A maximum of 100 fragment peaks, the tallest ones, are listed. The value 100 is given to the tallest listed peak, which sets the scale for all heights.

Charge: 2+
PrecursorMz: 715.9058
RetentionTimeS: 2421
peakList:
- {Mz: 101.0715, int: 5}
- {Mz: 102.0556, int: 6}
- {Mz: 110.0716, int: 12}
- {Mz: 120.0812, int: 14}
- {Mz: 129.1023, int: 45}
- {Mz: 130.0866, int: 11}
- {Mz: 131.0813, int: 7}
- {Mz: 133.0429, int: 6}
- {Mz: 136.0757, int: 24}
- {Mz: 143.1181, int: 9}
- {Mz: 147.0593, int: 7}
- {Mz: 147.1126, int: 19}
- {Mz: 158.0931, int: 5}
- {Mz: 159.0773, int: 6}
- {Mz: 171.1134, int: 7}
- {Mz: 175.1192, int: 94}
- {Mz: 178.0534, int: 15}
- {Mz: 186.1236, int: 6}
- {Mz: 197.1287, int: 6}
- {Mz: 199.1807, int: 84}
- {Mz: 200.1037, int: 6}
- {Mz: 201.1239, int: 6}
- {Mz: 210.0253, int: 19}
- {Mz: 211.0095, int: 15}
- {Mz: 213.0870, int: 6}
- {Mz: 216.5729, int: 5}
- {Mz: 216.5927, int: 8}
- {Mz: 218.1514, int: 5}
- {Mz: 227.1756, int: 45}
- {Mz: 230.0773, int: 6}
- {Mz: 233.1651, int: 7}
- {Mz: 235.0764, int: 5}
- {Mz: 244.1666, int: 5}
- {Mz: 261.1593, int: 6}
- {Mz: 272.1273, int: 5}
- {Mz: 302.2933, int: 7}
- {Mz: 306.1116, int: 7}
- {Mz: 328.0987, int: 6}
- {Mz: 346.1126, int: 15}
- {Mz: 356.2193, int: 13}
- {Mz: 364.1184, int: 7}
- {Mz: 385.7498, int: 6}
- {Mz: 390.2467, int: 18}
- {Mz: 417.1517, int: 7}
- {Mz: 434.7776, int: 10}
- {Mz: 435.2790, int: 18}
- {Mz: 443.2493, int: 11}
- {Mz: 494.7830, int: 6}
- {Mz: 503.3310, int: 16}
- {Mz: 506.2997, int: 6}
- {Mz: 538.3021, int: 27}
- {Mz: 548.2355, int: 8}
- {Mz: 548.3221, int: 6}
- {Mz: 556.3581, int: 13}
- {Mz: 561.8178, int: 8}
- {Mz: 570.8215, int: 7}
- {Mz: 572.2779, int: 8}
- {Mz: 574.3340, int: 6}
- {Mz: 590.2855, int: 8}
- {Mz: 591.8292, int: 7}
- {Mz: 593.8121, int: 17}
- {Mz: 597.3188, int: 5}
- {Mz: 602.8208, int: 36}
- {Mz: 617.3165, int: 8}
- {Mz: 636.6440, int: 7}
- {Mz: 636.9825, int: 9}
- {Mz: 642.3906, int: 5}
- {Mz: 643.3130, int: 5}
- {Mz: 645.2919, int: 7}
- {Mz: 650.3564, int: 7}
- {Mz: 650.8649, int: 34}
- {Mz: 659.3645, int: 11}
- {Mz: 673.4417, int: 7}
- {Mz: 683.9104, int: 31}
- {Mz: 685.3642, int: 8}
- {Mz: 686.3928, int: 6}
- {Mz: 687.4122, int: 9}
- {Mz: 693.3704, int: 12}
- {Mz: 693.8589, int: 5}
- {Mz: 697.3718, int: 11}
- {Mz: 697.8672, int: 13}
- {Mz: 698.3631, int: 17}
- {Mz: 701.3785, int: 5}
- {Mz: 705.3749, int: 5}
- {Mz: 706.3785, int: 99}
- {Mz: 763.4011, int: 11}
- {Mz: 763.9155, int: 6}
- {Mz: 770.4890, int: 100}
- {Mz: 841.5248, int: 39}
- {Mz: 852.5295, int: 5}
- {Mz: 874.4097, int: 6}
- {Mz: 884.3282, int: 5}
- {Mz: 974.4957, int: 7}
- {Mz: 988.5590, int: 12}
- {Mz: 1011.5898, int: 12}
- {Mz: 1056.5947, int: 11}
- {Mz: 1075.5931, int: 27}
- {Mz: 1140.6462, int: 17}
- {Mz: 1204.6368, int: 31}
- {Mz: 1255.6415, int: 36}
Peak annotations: 102.0556 immonium E, 129.1023 y1-H2O, 130.0866 y1-NH3, 147.1126 y1, 199.1807 a2, 227.1756 b2, 306.1116 internal-SM[Oxidation]A, 356.2193 b3, 364.1184 internal-ESM[Oxidation], 385.7498 y7^2, 390.2467 y3, 443.2493 b4, 494.7830 y9^2, 503.3310 y4, 506.2997 y10-CH4SO^2, 538.3021 y10^2, 570.8215 y11-CH4SO^2, 572.2779 b5-H2O, 590.2855 b5, 593.8121 y11-H2O^2, 602.8208 y11^2, 643.3130 b6-H2O, 650.3564 y12-H2O^2, 659.3645 y12^2, 673.4417 y6, 683.9104 p-CH4SO^2, 770.4890 y7, 841.5248 y8, 988.5590 y9, 1011.5898 y10-CH4SO, 1075.5931 y10, 1204.6368 y11
Candidate peptides:
* LIESM[Oxidation]APGIISRK (prob. 0.99)
Modifications: oxidation on M5 | Formula: C62H111N17O19S | Intensity explained: 46% | Source protein: ATP synthase subunit alpha, chloroplastic (atpA, D1J797) | Organism: Ectocarpus siliculosus | Stretches of unproven order: G8-I9, S11-R12

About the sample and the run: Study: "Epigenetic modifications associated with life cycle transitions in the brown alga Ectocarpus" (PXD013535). Sample from Ectocarpus siliculosus. Sample details: strain: Ec32; material: histones from isolated nuclei; extract: acid-extracted histones, SDS-PAGE gel band, protease digest. Digestion of the proteins employed trypsin. Peptides were fragmented with HCD and the spectra were recorded on Q Exactive HF-X.